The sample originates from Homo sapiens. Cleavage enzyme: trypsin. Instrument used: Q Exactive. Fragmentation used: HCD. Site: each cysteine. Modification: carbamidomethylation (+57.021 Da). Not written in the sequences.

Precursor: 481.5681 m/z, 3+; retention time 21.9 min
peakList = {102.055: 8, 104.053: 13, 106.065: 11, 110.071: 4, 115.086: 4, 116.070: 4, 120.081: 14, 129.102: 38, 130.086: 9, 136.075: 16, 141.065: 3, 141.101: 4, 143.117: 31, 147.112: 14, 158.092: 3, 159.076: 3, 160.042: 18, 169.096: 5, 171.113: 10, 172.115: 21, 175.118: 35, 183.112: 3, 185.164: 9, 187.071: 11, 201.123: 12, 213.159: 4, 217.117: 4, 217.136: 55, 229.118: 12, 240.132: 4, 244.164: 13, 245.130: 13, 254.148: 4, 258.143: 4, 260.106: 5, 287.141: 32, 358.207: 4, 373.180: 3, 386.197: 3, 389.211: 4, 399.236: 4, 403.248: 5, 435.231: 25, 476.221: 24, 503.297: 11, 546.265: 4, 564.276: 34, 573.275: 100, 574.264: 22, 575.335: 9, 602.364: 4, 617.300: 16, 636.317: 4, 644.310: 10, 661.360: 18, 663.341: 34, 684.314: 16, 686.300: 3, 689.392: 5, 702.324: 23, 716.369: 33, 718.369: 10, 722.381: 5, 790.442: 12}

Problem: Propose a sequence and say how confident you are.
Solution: LDKEESPAPWDR, high, 99%

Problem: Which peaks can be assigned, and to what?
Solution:
* 102.055 = imm. E
* 158.092 = y_1-NH3
* 175.118 = y_1
* 201.123 = a_2
* 229.118 = b_2
* 287.141 = y_4++
* 476.221 = y_3
* 573.275 = y_4
* 644.310 = y_5
* 684.314 = b_6-H2O
* 702.324 = b_6

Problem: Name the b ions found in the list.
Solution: b2 and b6.

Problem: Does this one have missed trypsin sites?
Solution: No cut occurred after K3, so the count is 1.

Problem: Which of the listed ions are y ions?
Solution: y1, y3, y4 and y5.

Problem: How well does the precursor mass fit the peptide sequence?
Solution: The computed m/z is 481.5685; the error is therefore -0.9 ppm.